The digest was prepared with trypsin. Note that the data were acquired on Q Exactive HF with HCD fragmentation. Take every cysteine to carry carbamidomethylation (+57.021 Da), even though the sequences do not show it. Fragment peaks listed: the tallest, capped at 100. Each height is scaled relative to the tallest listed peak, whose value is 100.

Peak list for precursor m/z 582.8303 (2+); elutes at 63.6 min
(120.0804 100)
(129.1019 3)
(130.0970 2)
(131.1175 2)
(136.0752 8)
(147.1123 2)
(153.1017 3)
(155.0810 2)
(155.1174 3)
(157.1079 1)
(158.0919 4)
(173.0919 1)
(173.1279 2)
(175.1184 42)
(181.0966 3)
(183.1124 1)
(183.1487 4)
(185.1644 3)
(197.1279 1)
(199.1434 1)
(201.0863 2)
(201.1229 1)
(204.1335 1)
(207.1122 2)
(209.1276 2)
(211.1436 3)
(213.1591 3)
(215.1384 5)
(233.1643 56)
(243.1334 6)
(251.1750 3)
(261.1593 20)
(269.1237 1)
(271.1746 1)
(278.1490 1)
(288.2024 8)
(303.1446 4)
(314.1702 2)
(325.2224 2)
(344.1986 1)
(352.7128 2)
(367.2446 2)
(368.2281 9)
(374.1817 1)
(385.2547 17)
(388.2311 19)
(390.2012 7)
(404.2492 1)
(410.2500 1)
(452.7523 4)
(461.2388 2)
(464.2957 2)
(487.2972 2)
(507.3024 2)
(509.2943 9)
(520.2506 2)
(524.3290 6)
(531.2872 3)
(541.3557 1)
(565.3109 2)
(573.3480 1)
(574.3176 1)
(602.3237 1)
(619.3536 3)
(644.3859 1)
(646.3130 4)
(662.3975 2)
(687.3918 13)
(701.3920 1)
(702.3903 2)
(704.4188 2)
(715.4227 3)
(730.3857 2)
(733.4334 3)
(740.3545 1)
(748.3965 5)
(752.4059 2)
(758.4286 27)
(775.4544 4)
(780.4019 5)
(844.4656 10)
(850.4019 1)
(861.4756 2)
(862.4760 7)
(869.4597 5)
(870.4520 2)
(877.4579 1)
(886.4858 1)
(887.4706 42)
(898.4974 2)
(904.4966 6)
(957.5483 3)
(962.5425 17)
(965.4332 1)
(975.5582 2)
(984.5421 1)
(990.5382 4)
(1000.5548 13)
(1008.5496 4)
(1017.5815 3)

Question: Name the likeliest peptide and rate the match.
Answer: FLEAYRPIR (99%)

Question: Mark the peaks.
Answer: 120.08: immonium F, 233.16: a2, 175.12: y1, 887.47: y7-NH3, 758.43: y6-NH3, 261.16: b2, 388.23: y6(2+), 385.25: y3, 962.54: a8, 687.39: y5-NH3, 1000.55: y8-NH3, 368.23: y3-NH3, 509.29: y8(2+), 288.20: y2, 136.08: immonium Y, 390.20: b3, 904.50: y7, 524.33: y4-NH3, 243.13: int LE, 780.40: b6, 215.14: int LE-CO, 183.15: int PI-CO, 452.75: y7(2+), 775.45: y6, 158.09: y1-NH3, 990.54: b8, 211.14: int PI, 1017.58: y8, 520.25: int EAYR, 201.09: int EA, 461.24: b4, 352.71: y5(2+), 314.17: int LEA, 367.24: y3-H2O, 752.41: a6, 704.42: y5, 877.46: b7, 344.20: y5-NH3(2+), 574.32: p-NH3(2+), 157.11: y1-H2O, 173.09: int EA-CO, 271.17: y2-NH3, 886.49: y7-H2O, 541.36: y4

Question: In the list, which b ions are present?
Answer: b2, b3, b4, b6, b7 and b8.